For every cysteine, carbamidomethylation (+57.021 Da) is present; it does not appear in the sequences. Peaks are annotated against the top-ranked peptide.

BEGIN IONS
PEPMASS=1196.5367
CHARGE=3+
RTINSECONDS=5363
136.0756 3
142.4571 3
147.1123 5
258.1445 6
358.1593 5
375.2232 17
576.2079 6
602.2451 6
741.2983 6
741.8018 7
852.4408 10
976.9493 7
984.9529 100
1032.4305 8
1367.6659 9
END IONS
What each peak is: 147.11 y1 +K | 375.22 y3 +VE | 852.44 y7 | 1367.67 y12 | 984.95 y17++ | 358.16 b3 +IDE | 1032.43 b9 | 258.14 y2-H2O | 602.25 internal PPEYD | 136.08 Imm-Y
Potential peptides:
1. IDEVSCDNVSISWNPPEYDGGCQISNYIVEK - 60%
Measured neutral mass: 3586.588 Da

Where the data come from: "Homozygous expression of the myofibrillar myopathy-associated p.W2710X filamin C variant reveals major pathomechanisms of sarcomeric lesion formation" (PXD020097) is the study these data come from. Taxon: Mus musculus. Sample details: material: soleus muscle fiber sarcoplasm, laser-microdissected; extract: tryptic digest. enzyme=trypsin. Instrument = Q Exactive.